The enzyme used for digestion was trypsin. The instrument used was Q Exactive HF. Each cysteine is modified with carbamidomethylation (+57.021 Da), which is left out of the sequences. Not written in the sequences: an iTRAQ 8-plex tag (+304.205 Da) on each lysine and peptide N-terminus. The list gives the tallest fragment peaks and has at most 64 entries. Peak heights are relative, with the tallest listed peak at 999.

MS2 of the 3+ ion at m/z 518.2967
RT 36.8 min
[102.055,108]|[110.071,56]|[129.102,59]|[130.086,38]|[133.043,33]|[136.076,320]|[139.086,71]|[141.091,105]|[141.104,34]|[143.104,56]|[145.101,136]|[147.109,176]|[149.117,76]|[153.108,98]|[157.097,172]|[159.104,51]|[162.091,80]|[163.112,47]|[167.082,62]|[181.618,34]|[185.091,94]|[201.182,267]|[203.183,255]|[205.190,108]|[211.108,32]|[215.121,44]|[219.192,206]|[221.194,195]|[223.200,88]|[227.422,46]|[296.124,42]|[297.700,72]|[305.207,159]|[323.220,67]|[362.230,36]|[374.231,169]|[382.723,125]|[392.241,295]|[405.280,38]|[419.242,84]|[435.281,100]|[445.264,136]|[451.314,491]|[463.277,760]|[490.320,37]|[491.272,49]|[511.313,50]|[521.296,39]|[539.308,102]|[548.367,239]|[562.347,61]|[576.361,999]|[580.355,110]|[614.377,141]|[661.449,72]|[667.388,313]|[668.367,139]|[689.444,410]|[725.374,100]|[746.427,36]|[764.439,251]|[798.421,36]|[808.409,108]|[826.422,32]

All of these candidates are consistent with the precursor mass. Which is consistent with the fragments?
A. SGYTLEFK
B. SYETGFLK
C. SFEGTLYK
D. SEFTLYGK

Which one? C, SFEGTLYK.

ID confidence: 99%
Fragment annotation:
mz,ion
451.314,y_1+
614.377,y_2+
392.241,b_1+
539.308,b_2+
725.374,b_4+
826.422,b_5+
521.296,b_2-H2O+
808.409,b_5-H2O+
511.313,a_2+
798.421,a_5+
102.055,E immonium
136.076,Y immonium